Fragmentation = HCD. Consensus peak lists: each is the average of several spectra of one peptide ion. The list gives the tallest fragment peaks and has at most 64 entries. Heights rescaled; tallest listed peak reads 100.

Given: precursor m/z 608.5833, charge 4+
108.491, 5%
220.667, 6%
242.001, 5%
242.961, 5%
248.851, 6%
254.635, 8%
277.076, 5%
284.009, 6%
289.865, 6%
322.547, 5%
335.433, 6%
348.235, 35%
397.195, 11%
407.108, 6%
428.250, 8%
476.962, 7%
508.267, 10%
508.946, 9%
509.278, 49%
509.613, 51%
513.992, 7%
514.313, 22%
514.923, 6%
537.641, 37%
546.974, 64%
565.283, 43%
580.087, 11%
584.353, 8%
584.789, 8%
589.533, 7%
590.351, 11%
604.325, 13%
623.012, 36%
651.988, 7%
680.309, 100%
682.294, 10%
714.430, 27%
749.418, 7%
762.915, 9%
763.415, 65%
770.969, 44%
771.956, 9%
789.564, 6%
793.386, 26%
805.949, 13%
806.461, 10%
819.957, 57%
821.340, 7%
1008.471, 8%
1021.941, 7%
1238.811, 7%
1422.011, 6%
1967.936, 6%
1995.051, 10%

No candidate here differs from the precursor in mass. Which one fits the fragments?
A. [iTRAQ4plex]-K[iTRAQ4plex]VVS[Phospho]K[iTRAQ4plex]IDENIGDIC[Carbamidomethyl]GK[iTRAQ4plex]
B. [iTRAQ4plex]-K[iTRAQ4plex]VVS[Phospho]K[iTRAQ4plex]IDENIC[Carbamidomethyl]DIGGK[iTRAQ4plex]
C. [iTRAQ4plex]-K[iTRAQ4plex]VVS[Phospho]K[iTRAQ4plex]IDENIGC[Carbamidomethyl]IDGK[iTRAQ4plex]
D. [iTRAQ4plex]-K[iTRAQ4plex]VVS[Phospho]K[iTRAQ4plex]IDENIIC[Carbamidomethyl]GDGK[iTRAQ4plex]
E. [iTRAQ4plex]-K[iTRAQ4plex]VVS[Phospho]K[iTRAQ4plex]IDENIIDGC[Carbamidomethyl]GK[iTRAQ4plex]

[iTRAQ4plex]-K[iTRAQ4plex]VVS[Phospho]K[iTRAQ4plex]IDENIIDGC[Carbamidomethyl]GK[iTRAQ4plex], option E.

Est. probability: 99%
Fragment ions:
254.64,y3²⁺
348.24,y2
397.20,y6²⁺
428.25,b7³⁺
508.27,y3
509.28,b9³⁺
509.61,b9³⁺ 13C
546.97,b10³⁺
565.28,y4
584.35,b6²⁺
604.33,precursor-NH3⁴⁺
623.01,b12³⁺
680.31,y5
714.43,b9-H3PO4²⁺
763.42,b9²⁺
770.97,b10-H3PO4²⁺
793.39,y6
819.96,b10²⁺